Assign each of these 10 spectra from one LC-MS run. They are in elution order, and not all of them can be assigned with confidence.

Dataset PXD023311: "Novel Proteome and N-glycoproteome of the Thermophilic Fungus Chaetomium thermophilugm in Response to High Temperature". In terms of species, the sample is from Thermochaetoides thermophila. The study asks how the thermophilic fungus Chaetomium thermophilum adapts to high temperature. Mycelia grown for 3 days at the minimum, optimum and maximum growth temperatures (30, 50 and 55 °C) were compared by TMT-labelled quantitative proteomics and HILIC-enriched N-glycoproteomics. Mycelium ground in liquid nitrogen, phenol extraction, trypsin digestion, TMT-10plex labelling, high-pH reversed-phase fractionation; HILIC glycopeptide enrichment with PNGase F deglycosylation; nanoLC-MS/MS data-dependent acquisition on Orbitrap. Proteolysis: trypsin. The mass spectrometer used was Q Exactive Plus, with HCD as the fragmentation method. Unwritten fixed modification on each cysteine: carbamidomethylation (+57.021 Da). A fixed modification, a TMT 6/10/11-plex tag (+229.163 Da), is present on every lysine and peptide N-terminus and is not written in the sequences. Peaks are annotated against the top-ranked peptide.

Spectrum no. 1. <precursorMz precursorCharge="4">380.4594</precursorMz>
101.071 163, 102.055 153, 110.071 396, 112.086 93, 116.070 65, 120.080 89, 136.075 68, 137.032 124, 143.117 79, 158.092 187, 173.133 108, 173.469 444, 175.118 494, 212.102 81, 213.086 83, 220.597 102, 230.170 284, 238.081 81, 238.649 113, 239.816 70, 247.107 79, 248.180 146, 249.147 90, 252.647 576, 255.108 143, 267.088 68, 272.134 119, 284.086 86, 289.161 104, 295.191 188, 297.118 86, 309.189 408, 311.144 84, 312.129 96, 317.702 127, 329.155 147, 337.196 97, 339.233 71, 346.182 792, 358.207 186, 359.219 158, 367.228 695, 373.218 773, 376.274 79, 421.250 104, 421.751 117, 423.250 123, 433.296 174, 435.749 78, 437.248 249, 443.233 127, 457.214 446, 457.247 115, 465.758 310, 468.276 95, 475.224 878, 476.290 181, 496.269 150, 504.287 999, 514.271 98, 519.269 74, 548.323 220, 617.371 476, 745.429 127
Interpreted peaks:
m/z 175.118: y1 +R
m/z 289.161: y2 +N
m/z 346.182: y3 +G
m/z 475.224: y4 +E
m/z 367.228: b1 +H
m/z 504.287: b2 +H
m/z 252.647: b2²⁺
m/z 617.371: b3 +L
m/z 309.189: b3²⁺
m/z 745.429: b4 +Q
m/z 373.218: b4²⁺
m/z 249.147: b4³⁺
m/z 437.248: b5²⁺ +Q
m/z 465.758: b6²⁺ +G
m/z 158.092: y1-NH3
m/z 272.134: y2-NH3
m/z 329.155: y3-NH3
m/z 457.214: y4-H2O
m/z 457.247: b6-NH3²⁺
m/z 339.233: a1
m/z 476.290: a2
m/z 101.071: immonium Q
m/z 102.055: immonium E
m/z 110.071: immonium H
m/z 112.086: immonium R-NH3
m/z 230.170: cleaved tag
Match: HHLQQGLEGNR isolated at M+1, probability 99%
Theoretical neutral mass: 1516.8062 Da; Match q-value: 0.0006

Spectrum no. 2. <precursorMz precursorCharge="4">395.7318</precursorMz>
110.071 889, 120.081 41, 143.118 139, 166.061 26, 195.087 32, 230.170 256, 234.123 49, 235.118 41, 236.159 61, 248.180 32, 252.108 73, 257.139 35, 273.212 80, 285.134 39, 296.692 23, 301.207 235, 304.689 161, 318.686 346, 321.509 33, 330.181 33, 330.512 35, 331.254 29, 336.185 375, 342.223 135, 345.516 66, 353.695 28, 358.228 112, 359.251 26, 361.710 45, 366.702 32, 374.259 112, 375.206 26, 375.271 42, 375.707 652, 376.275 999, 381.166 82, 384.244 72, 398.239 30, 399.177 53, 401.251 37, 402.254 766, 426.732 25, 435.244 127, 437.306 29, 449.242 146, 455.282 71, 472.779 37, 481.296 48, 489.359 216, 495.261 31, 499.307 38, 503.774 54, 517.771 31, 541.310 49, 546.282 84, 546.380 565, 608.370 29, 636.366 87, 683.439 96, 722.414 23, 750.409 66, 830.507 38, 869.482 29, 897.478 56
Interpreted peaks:
m/z 376.275: y1 +K
m/z 489.359: y2 +I
m/z 546.380: y3 +G
m/z 683.439: y4 +H
m/z 342.223: y4²⁺
m/z 830.507: y5 +F
m/z 472.779: y6²⁺ +N
m/z 541.310: y7²⁺ +H
m/z 301.207: b1 +A
m/z 402.254: b2 +T
m/z 499.307: b3 +P
m/z 636.366: b4 +H
m/z 318.686: b4²⁺
m/z 750.409: b5 +N
m/z 375.707: b5²⁺
m/z 897.478: b6 +F
m/z 449.242: b6²⁺
m/z 517.771: b7²⁺ +H
m/z 345.516: b7³⁺
m/z 546.282: b8²⁺ +G
m/z 359.251: y1-NH3
m/z 384.244: b2-H2O
m/z 481.296: b3-H2O
m/z 366.702: b5-H2O²⁺
m/z 273.212: a1
m/z 374.259: a2
m/z 608.370: a4
m/z 722.414: a5
m/z 869.482: a6
m/z 195.087: internal-HG
m/z 235.118: internal-PH
m/z 252.108: internal-HN
m/z 257.139: internal-FH-CO
m/z 285.134: internal-FH
m/z 399.177: internal-HNF
m/z 110.071: immonium H
m/z 120.081: immonium F
m/z 230.170: cleaved tag
Match: ATPHNFHGIK, probability 99%
Theoretical neutral mass: 1578.9036 Da; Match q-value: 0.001; Cleavage: one end was not made by the enzyme

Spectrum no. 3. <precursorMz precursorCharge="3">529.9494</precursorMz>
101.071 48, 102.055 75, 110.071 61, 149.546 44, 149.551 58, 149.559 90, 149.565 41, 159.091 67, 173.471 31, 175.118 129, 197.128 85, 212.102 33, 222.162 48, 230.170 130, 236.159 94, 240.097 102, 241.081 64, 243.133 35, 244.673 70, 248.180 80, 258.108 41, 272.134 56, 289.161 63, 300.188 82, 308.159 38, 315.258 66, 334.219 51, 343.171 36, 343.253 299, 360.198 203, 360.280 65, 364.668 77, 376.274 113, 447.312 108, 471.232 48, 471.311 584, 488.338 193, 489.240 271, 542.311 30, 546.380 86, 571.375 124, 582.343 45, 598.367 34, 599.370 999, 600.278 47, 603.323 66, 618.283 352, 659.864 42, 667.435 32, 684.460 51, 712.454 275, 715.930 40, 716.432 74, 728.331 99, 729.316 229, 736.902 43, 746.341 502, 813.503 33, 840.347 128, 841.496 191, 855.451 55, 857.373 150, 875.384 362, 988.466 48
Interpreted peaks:
m/z 175.118: y1 +R
m/z 289.161: y2 +N
m/z 360.198: y3 +A
m/z 489.240: y4 +E
m/z 618.283: y5 +E
m/z 746.341: y6 +Q
m/z 875.384: y7 +E
m/z 988.466: y8 +L
m/z 343.253: b1 +I
m/z 471.311: b2 +Q
m/z 599.370: b3 +Q
m/z 712.454: b4 +L
m/z 841.496: b5 +E
m/z 272.134: y2-NH3
m/z 343.171: y3-NH3
m/z 471.232: y4-H2O
m/z 600.278: y5-H2O
m/z 728.331: y6-H2O
m/z 729.316: y6-NH3
m/z 364.668: y6-H2O²⁺
m/z 857.373: y7-H2O
m/z 582.343: b3-NH3
m/z 315.258: a1
m/z 571.375: a3
m/z 684.460: a4
m/z 813.503: a5
m/z 240.097: internal-EQ-H2O
m/z 243.133: internal-LE
m/z 258.108: internal-EQ
m/z 101.071: immonium Q
m/z 102.055: immonium E
m/z 230.170: cleaved tag
Match: IQQLEQEEANR isolated at M+1, probability 99%
Theoretical neutral mass: 1585.8263 Da; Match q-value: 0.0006

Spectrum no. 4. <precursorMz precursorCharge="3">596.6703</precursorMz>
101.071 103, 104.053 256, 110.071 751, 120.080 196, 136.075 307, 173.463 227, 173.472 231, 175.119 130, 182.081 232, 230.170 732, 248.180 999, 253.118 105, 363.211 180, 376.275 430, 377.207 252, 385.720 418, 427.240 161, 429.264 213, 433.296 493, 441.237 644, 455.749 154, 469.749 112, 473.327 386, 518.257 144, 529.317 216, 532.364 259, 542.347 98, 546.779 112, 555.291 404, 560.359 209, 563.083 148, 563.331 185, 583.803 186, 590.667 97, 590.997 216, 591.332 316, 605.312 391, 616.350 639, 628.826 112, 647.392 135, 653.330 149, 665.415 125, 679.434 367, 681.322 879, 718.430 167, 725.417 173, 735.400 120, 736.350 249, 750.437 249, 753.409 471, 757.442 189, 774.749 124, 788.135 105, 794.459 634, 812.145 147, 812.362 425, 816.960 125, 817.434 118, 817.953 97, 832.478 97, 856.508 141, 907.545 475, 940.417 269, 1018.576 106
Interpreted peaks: -
Match: no confident match

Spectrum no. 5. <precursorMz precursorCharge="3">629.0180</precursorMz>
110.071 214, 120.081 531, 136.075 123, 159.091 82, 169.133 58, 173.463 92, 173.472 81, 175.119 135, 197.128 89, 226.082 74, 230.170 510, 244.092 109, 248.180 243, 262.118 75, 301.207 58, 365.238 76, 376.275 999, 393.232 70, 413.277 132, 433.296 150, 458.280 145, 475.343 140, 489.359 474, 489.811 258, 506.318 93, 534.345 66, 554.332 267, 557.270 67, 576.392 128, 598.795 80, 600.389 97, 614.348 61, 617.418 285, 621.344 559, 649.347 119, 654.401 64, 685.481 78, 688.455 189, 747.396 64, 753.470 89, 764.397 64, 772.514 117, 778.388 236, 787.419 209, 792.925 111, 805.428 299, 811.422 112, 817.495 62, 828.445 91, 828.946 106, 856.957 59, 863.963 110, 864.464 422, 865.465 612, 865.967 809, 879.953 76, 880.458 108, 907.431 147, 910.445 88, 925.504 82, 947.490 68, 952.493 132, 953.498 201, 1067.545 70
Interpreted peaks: -
Match: unassigned

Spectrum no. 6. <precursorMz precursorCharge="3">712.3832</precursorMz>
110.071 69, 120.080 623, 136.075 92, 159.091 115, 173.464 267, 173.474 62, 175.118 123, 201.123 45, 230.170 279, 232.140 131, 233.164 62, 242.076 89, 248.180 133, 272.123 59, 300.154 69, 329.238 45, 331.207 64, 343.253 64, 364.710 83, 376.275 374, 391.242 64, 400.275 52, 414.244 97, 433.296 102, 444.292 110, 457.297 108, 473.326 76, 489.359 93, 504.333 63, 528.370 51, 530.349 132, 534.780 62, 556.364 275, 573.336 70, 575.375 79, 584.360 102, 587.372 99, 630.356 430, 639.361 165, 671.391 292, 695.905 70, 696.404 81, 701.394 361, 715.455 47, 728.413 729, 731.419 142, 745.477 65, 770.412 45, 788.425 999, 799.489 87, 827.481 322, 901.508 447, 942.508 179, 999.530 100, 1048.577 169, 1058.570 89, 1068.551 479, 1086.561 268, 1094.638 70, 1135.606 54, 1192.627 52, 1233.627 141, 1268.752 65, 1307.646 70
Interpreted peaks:
m/z 175.118: y1 +R
m/z 232.140: y2 +G
m/z 331.207: y3 +V
m/z 444.292: y4 +L
m/z 573.336: y5 +E
m/z 630.356: y6 +G
m/z 701.394: y7 +A
m/z 788.425: y8 +S
m/z 901.508: y9 +L
m/z 1048.577: y10 +F
m/z 1135.606: y11 +S
m/z 1192.627: y12 +G
m/z 1307.646: y13 +N(deam)
m/z 343.253: b1 +I
m/z 400.275: b2 +G
m/z 457.297: b3 +G
m/z 556.364: b4 +V
m/z 671.391: b5 +D
m/z 728.413: b6 +G
m/z 827.481: b7 +V
m/z 942.508: b8 +N(deam)
m/z 999.530: b9 +G
m/z 1086.561: b10 +S
m/z 1233.627: b11 +F
m/z 770.412: y8-H2O
m/z 1068.551: b10-H2O
m/z 528.370: a4
m/z 799.489: a7
m/z 1058.570: a10
m/z 201.123: internal-LS
m/z 272.123: internal-GVD
m/z 300.154: internal-GEL
m/z 120.080: immonium F
m/z 230.170: cleaved tag
Match: IGGVDGVN(deam)GSFLSAGELVGR isolated at M+1, probability 90%
Theoretical neutral mass: 2133.1269 Da

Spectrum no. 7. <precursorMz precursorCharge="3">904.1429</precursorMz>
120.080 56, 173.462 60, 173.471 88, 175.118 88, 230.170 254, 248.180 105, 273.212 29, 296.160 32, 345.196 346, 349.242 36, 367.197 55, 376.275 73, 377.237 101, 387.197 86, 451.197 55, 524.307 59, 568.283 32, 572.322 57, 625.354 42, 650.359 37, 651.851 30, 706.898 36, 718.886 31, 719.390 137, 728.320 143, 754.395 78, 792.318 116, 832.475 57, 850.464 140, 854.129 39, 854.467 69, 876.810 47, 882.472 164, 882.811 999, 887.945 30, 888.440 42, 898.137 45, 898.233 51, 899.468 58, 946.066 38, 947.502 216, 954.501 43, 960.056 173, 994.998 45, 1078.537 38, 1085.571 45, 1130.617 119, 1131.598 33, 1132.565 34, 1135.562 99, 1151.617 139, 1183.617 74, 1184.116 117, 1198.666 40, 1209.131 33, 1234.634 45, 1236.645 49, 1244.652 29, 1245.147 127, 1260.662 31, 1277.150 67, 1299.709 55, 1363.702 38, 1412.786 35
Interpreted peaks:
m/z 175.118: y1 +R
m/z 451.197: y3 +M(ox)E
m/z 792.318: y6 +PED
m/z 1363.702: y9 +TLK
m/z 882.472: y13²⁺
m/z 1183.617: y19²⁺
m/z 345.196: b1 +N(deam)
m/z 572.322: b4 +GGL
m/z 719.390: b5 +F
m/z 832.475: b6 +I
m/z 947.502: b7 +D
m/z 1078.537: b8 +M
m/z 1135.562: b9 +G
m/z 1234.634: b10 +V
m/z 960.056: b14²⁺
m/z 1130.617: b17²⁺ +PED
m/z 387.197: y3-CH4SO
m/z 728.320: y6-CH4SO
m/z 1085.571: y7-CH4SO
m/z 1198.666: y8-CH4SO
m/z 1244.652: y8-H2O
m/z 1299.709: y9-CH4SO
m/z 1412.786: y10-CH4SO
m/z 850.464: y13-CH4SO²⁺
m/z 1151.617: y19-CH4SO²⁺
m/z 882.811: parent-CH4SO³⁺
m/z 898.137: parent-H2O³⁺
m/z 120.080: immonium F
m/z 230.170: cleaved tag
m/z 1184.116: y19²⁺ M+1
Match: N(deam)GGLFIDMGVLTLKPEDM(ox)ER, probability 99%
Theoretical neutral mass: 2709.4123 Da; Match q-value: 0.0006

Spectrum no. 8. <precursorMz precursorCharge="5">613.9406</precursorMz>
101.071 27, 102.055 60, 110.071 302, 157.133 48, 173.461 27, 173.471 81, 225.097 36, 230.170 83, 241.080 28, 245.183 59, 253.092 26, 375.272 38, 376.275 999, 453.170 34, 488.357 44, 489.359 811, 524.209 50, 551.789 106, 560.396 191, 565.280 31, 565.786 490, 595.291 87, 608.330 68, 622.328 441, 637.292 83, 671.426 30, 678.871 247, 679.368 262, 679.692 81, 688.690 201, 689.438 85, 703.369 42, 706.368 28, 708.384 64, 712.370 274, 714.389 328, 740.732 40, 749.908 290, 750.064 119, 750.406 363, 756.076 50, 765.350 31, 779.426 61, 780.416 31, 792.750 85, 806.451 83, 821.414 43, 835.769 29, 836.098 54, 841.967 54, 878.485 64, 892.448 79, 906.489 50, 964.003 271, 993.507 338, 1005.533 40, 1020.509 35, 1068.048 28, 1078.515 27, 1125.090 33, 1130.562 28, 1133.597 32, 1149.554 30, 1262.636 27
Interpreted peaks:
m/z 376.275: y1 +K
m/z 489.359: y2 +L
m/z 245.183: y2²⁺
m/z 560.396: y3 +A
m/z 689.438: y4 +E
m/z 595.291: b3 +DSY
m/z 878.485: b6 +IAV
m/z 993.507: b7 +D
m/z 1130.562: b8 +H
m/z 565.786: b8²⁺
m/z 622.328: b9²⁺ +L
m/z 678.871: b10²⁺ +I
m/z 714.389: b11²⁺ +A
m/z 749.908: b12²⁺ +A
m/z 806.451: b13²⁺ +L
m/z 841.967: b14²⁺ +A
m/z 906.489: b15²⁺ +E
m/z 964.003: b16²⁺ +D
m/z 688.690: b17³⁺ +H
m/z 1068.048: b18²⁺ +A
m/z 712.370: b18³⁺
m/z 750.064: b19³⁺ +I
m/z 792.750: b20³⁺ +Q
m/z 835.769: b21³⁺ +E
m/z 671.426: y4-H2O
m/z 225.097: internal-DH-CO
m/z 253.092: internal-DH
m/z 453.170: internal-AEDH
m/z 101.071: immonium Q
m/z 102.055: immonium E
m/z 110.071: immonium H
m/z 230.170: cleaved tag
m/z 679.368: b10²⁺ M+1
m/z 750.406: b12²⁺ M+1
m/z 836.098: b21³⁺ M+1
Match: DSYIAVDHLIAALAEDHAIQEALK isolated at M+1, probability 99%
Theoretical neutral mass: 3063.6646 Da; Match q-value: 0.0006

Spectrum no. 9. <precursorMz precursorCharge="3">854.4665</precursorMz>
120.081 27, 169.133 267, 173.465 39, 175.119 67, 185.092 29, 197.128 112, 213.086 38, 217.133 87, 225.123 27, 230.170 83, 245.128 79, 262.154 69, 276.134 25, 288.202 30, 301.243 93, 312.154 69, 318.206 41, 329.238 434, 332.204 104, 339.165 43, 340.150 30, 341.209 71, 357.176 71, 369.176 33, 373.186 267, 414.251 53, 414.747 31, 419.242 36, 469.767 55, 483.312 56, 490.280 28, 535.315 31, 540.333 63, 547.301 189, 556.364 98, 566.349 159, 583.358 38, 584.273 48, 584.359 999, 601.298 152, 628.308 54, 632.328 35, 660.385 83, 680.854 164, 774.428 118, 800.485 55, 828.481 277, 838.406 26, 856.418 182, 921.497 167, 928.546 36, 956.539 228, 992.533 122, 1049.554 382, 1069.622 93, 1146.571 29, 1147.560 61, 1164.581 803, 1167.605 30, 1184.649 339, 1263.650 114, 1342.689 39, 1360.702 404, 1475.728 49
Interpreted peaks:
m/z 175.119: y1 +R
m/z 288.202: y2 +I
m/z 419.242: y3 +M
m/z 490.280: y4 +A
m/z 547.301: y5 +G
m/z 660.385: y6 +I
m/z 774.428: y7 +N
m/z 921.497: y8 +F
m/z 992.533: y9 +A
m/z 1049.554: y10 +G
m/z 329.238: b1 +V
m/z 483.312: b3 +PG
m/z 584.359: b4 +T
m/z 828.481: b6 +PF
m/z 956.539: b7 +Q
m/z 1069.622: b8 +L
m/z 1184.649: b9 +D
m/z 1146.571: y11-NH3
m/z 566.349: b4-H2O
m/z 301.243: a1
m/z 556.364: a4
m/z 800.485: a6
m/z 928.546: a7
m/z 217.133: internal-PF-CO
m/z 245.128: internal-PF
m/z 276.134: internal-FQ
m/z 357.176: internal-QLD
m/z 373.186: internal-PFQ
m/z 601.298: internal-PFQLD
m/z 628.308: internal-PGTPFQ
m/z 120.081: immonium F
m/z 230.170: cleaved tag
Match: VPGTPFQLDP(ox)VNGAFNIGAMIR isolated at M+2, probability 90%
Theoretical neutral mass: 2558.3518 Da

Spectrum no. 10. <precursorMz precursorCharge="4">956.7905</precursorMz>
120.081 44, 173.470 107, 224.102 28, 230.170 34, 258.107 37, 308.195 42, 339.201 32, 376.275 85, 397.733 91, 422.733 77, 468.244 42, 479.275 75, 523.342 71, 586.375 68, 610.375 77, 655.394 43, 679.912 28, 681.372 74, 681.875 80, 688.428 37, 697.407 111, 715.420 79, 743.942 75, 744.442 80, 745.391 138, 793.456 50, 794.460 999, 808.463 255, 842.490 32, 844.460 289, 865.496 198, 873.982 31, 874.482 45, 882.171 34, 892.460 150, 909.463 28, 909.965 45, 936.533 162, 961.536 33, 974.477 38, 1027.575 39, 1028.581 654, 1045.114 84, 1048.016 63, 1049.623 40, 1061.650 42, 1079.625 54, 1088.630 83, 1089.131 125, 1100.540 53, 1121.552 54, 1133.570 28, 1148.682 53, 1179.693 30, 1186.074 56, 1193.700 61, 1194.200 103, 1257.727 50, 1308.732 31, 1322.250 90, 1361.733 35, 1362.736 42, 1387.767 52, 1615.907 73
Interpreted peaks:
m/z 376.275: y1 +K
m/z 523.342: y2 +F
m/z 610.375: y3 +S
m/z 697.407: y4 +S
m/z 794.460: y5 +P
m/z 397.733: y5²⁺
m/z 865.496: y6 +A
m/z 936.533: y7 +A
m/z 1049.623: y8 +L
m/z 586.375: b4
m/z 715.420: b5 +E
m/z 844.460: b6 +E
m/z 1028.581: b8 +LA
m/z 1045.114: b18²⁺
m/z 1088.630: b19²⁺ +S
m/z 1193.700: b21²⁺ +PL
m/z 1257.727: b22²⁺ +Q
m/z 1322.250: b23²⁺ +E
m/z 1387.767: b24²⁺ +M
m/z 1079.625: b19-H2O²⁺
m/z 258.107: internal-QE
m/z 308.195: internal-PPL
m/z 339.201: internal-PLQ
m/z 468.244: internal-PLQE
m/z 655.394: internal-PPLPLH
m/z 120.081: immonium F
m/z 230.170: cleaved tag
m/z 1089.131: b19²⁺ M+1
m/z 1194.200: b21²⁺ M+1
Match: GSIVEELAPPLPLHPPLVSPLQEMLAAPSSFK isolated at M+1, probability 99%
Theoretical neutral mass: 3822.1411 Da; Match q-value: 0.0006